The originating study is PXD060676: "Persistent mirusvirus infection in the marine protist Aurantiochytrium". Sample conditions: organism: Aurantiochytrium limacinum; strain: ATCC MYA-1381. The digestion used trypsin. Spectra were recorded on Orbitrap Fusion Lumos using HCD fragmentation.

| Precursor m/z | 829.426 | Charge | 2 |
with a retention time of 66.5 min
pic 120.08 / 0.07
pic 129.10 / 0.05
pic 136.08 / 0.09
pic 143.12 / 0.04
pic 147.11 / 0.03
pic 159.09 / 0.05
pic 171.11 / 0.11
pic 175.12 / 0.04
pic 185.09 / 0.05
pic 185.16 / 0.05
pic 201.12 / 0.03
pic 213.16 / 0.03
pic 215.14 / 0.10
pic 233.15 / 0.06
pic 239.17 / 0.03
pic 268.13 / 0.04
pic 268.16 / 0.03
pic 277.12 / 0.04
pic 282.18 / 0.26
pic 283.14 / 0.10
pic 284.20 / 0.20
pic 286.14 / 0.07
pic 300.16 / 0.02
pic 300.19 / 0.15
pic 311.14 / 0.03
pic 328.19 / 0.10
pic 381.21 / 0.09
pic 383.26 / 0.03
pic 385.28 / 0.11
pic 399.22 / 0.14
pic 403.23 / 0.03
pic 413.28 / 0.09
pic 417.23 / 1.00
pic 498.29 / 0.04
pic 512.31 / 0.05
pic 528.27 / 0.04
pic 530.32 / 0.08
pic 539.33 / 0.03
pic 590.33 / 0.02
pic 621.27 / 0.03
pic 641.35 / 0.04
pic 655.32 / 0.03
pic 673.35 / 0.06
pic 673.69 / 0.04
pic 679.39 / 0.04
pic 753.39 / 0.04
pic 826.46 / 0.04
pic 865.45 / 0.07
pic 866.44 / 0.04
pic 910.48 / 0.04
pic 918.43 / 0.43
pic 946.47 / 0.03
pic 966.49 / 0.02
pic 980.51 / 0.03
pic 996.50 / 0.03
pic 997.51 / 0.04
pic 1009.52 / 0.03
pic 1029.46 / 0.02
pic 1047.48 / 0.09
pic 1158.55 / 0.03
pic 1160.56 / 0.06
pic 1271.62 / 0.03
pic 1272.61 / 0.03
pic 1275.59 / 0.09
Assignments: 175.12 = y1, 403.23 = y3, 621.27 = y5, 918.43 = y8, 1047.48 = y9, 1160.56 = y10, 1275.59 = y11, 171.11 = b2, 284.20 = b3, 383.26 = b4, 498.29 = b5, 1029.46 = y9-H2O, 143.12 = a2, 328.19 = internal-LVD
Peptide call: AVLVDLEPTVCDEVR
Confidence: firm, 99%
Could also be: none found
Modifications: none; Formula: C71H120N18O25S; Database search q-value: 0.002